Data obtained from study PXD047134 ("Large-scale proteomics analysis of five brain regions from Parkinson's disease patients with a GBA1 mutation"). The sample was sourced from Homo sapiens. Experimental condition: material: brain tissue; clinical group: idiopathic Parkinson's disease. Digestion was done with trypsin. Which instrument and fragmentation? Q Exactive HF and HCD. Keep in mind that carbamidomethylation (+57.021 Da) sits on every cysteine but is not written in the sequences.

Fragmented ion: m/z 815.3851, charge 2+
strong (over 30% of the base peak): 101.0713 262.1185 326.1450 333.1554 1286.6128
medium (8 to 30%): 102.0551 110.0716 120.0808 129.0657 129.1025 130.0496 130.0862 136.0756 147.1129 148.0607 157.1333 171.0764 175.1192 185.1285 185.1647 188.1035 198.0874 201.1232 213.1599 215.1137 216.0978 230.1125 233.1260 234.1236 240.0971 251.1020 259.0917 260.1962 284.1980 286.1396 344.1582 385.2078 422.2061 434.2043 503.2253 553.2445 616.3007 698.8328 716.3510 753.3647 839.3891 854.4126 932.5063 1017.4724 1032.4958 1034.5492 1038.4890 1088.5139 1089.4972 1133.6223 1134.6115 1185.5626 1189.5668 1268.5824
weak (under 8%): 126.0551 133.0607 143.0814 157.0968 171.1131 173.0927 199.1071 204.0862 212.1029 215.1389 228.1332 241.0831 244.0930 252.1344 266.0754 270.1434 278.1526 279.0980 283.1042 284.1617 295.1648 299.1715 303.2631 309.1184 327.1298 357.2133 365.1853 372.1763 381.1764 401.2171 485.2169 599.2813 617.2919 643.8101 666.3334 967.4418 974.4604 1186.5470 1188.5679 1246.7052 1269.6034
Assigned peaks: 147.1129: y1, 278.1526: y2, 365.1853: y3, 422.2061: y4, 553.2445: y5, 666.3334: y6, 753.3647: y7, 854.4126: y8, 1017.4724: y9, 1088.5139: y10, 1189.5668: y11, 1286.6128: y12, 643.8101: y12++, 216.0978: b2, 344.1582: b3, 129.1025: y1-H2O, 130.0862: y1-NH3, 698.8328: y13-H2O++, 198.0874: b2-H2O, 326.1450: b3-H2O, 327.1298: b3-NH3, 188.1035: a2, 252.1344: int. PTA-H2O, 270.1434: int. PTA, 101.0713: Q immonium, 136.0756: Y immonium
Peptide matches: {"NTQPTAYTSIMGSMK": "confident"}
PTMs: none | Theoretical neutral mass: 1628.7538 Da | Matched intensity: 43% | Bond coverage: 13 of 14 | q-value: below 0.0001